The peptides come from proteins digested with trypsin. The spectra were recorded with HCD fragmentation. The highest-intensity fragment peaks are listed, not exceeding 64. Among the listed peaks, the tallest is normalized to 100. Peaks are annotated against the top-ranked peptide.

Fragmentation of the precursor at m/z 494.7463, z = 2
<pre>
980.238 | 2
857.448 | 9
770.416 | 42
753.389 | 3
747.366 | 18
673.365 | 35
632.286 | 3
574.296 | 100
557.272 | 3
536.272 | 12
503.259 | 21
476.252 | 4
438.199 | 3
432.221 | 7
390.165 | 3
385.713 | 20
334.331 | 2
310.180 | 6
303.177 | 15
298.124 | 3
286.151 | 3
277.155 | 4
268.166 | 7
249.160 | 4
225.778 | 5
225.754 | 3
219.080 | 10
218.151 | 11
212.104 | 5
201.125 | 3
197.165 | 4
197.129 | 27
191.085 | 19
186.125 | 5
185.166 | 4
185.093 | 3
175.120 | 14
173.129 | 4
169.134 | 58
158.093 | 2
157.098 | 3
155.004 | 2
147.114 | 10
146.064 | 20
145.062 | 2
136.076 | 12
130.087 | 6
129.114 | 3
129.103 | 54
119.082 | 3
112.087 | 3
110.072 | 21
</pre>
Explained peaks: 175.120 -> y(1) +R; 303.177 -> y(2) +Q; 432.221 -> y(3) +E; 503.259 -> y(4) +A; 574.296 -> y(5) +A; 673.365 -> y(6) +V; 770.416 -> y(7) +P; 385.713 -> y(7)^2+; 857.448 -> y(8) +S; 219.080 -> b(2) +MS; 557.272 -> b(6); 158.093 -> y(1)-17; 286.151 -> y(2)-17; 753.389 -> y(7)-17; 298.124 -> b(3)-18; 191.085 -> a(2); 157.098 -> int. SP-28; 169.134 -> int. PV-28; 185.093 -> int. SP; 197.129 -> int. PV; 268.166 -> int. PVA; 112.087 -> Imm-R-17; 129.114 -> Imm-R
Rank 1: MSPVAAEQR
Estimated confidence: 0.99
PTMs: none | Share of listed intensity explained: 64% | Backbone bonds with an ion: 8 of 8 | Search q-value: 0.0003 | Precursor neutral mass: 987.478 Da